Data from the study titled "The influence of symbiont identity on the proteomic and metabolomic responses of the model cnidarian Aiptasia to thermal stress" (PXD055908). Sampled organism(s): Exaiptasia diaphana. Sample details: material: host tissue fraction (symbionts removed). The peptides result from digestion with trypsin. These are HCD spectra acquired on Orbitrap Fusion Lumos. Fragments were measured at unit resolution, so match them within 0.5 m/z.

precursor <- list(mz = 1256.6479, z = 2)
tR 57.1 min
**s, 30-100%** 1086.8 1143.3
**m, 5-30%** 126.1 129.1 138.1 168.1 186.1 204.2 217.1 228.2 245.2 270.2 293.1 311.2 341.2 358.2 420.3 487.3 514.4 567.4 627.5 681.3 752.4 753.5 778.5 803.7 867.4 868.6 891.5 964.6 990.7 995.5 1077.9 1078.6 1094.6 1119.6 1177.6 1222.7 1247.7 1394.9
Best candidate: VKLPFIEYQGDKVQDANFC[Carbamidomethyl]IK (confident, 99%)
Mods: carbamidomethylation on C19 | Formula: C115H178N28O33S | Matched intensity: 56% | Cleavages seen: 12 of 20 | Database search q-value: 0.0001 | Organism: Exaiptasia diaphana | Observed mass: 2511.281 Da
Interpreted peaks:
129.1 → y(1)-H2O
228.2 → b(2)
341.2 → b(3)
420.3 → y(3)
567.4 → y(4) or b(5)-H2O
681.3 → y(5)
752.4 → y(6)
753.5 → y(6) isotope
867.4 → y(7)
964.6 → y(16)++
990.7 → b(8)
995.5 → y(8)
1086.8 → y(18)++
1094.6 → y(9)
1143.3 → y(19)++
1222.7 → y(10)
1247.7 → precursor-H2O++
1394.9 → y(12)